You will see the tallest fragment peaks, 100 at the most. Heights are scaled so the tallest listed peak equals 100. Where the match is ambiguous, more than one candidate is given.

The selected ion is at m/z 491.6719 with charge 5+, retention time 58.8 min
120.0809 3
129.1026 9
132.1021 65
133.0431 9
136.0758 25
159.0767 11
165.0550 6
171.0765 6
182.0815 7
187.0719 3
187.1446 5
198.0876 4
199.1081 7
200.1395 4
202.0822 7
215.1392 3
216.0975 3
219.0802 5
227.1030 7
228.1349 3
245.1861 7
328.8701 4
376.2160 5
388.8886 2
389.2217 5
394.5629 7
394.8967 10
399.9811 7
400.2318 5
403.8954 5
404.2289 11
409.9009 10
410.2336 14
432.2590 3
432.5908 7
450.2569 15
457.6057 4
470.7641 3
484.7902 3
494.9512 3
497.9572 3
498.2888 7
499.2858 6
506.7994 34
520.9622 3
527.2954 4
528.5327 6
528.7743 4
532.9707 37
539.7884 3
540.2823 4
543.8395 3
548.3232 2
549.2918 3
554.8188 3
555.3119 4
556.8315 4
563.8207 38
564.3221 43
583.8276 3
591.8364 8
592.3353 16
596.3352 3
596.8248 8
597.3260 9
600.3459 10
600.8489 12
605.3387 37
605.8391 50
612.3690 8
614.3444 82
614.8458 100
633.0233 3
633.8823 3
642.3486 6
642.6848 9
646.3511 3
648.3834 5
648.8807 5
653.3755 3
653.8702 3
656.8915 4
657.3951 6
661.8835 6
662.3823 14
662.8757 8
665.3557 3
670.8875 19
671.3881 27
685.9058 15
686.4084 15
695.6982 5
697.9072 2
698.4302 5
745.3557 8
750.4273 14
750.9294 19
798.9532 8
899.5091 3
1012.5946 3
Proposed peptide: DMKLQEIPEFHARKIVREKS
Probability correct: 90%
Mods: none
Elemental formula: C108H180N32O31S
Monoisotopic mass: 2453.3213 Da
Error: +0.7 ppm
Share of listed intensity explained: 14%
Protein: Kinesin-like protein KIF20B isoform X1 (LOC113499871, A0A7E5W7P1)
Location: 897-916
Species: Trichoplusia ni
Order not shown by the fragments: D1-E6, A12-S20
Annotation:
532.9707,y(13)^3+
750.9294,y(12)^2+ isotope
686.4084,y(11)^2+ isotope
685.9058,y(11)^2+
750.4273,y(12)^2+
600.3459,y(5)-H2O
798.9532,y(13)^2+
745.3557,b(6)
612.3690,y(10)^2+
219.0802,a(2)
457.6057,y(11)^3+
543.8395,y(9)^2+
120.0809,imm F

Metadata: Material from Trichoplusia ni was analysed. Recorded for this sample: strain: High Five cells; material: purified recombinant human UBR4/KCMF1/CALM1 complex with copurified insect proteins; extract: HisTrap affinity and size-exclusion purification. enzyme=Asp-N. Setup: Orbitrap Exploris 480, HCD.